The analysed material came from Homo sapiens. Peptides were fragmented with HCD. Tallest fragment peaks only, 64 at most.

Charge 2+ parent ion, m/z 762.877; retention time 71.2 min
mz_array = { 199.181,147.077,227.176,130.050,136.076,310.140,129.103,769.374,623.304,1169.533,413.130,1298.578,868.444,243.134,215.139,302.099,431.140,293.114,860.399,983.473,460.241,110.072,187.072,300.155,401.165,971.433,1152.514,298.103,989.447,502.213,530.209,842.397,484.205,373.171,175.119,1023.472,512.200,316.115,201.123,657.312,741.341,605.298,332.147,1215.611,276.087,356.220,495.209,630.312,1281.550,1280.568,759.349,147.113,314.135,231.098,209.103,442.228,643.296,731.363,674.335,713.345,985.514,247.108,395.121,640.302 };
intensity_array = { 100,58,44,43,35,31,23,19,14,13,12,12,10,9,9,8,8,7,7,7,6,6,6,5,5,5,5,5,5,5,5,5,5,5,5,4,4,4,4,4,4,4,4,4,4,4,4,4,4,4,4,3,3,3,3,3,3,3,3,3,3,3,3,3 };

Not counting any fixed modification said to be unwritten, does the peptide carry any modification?
No, there is none to report.

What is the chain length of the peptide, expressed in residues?
It contains 13 residues.

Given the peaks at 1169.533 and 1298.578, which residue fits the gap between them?
Delta = 129.045; match: glutamate (E) (residue mass 129.043).

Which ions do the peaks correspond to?
ion	m/z
y1-NH3	130.050
immonium Y	136.076
y1	147.077
int. EG	187.072
a2	199.181
int. LE-CO	215.139
b2	227.176
int. TE	231.098
int. LE	243.134
y2-NH3	293.114
int. EGE-H2O	298.103
int. LEG	300.155
int. GED	302.099
y2	310.140
int. TTE-H2O	314.135
int. EGE	316.115
int. TTE	332.147
b3	356.220
int. GEDV	401.165
int. EGED	431.140
int. KTTE	460.241
int. TTEY	495.209
b6	657.312
y6	769.374
y7	868.444
y8	983.473
b9	985.514
y10-NH3	1152.514
y10	1169.533
b11	1215.611
y11-H2O	1280.568
y11-NH3	1281.550
y11	1298.578

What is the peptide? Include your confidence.
* LLEGEDVKTTEYQ: almost certain, 99%

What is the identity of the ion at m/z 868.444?
The ion y7 accounts for m/z 868.444: the last 7 residues (VKTTEYQ), charge 1+.

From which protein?
Keratin, type I cytoskeletal 20 (KRT20, P35900), residues 373 to 385.